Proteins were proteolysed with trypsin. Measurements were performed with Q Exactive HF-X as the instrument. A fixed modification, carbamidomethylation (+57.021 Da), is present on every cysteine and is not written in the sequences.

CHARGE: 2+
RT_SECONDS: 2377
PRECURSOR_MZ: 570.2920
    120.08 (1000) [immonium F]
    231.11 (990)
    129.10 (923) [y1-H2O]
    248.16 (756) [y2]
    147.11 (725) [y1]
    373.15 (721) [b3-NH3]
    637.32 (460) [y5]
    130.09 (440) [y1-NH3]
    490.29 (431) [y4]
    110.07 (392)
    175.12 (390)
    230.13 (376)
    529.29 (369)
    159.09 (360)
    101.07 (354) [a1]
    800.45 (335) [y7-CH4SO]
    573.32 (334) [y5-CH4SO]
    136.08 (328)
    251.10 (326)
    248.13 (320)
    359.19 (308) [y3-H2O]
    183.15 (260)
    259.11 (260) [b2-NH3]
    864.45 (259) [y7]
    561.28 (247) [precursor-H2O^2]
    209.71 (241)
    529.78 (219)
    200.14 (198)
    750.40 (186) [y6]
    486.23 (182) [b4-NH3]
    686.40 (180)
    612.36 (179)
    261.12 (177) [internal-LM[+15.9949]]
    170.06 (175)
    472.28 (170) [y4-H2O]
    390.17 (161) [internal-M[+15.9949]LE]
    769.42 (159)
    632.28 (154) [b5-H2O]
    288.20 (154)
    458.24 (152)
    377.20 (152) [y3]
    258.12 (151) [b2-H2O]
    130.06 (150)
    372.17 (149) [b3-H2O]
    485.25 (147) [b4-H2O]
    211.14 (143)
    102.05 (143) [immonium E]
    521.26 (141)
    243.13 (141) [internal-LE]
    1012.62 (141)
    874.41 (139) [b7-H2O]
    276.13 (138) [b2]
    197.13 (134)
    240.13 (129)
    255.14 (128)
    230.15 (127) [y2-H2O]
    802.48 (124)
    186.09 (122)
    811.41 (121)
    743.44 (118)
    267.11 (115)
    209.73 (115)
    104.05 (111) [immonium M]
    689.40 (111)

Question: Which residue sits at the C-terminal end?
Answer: That is lysine (K).

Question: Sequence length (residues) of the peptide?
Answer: Residue count: 9.

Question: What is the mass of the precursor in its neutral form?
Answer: 1138.569 Da, found by subtracting 1.00728 from the m/z and multiplying the difference by 2.

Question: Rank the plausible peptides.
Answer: QFNLM[+15.9949]LETK (prob. 99%)

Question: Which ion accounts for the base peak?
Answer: The peak at m/z 120.08 belongs to immonium F, i.e. the immonium ion of phenylalanine.